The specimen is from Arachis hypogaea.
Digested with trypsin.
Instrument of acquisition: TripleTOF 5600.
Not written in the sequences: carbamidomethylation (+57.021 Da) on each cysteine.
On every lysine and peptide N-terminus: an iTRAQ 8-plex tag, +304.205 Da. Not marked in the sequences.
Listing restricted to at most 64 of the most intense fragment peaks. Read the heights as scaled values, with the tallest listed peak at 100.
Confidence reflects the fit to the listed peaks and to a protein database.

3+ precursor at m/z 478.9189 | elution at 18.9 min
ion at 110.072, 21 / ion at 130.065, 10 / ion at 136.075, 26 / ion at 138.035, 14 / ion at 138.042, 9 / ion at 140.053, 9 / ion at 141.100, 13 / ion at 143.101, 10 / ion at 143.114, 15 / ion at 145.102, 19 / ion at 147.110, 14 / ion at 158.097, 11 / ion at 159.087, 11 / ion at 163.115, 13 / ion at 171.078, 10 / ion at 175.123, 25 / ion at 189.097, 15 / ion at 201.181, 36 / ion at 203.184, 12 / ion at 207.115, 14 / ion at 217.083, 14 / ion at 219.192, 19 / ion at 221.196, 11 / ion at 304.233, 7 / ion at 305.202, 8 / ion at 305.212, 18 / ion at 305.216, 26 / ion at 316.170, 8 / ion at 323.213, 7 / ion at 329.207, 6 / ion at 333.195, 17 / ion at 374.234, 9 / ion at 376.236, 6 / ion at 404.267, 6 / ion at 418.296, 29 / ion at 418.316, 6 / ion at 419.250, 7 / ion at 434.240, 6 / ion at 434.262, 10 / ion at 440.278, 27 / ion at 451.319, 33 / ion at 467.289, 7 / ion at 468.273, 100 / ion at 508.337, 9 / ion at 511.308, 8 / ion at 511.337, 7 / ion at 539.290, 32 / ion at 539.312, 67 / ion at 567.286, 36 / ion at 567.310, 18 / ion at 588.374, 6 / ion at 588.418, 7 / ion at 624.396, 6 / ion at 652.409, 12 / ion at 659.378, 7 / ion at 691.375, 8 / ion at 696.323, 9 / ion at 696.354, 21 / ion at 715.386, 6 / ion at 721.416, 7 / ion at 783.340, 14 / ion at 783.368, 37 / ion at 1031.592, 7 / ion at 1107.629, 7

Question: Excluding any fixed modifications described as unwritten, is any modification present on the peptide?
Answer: No, nothing to report.

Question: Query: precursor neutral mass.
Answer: From (m/z − 1.00728) × 3 we get 1433.735 Da.

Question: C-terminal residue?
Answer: Arginine, symbol R.

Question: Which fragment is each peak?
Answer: 567.286: y5; 696.323: y6; 783.368: y7; 468.273: b1; 539.312: b2; 652.409: b3; 721.416: b4-H2O; 440.278: a1; 624.396: a3; 136.075: Y immonium; 305.212: cleaved tag

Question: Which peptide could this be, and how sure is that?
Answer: YALSESFSAR
How sure: 95%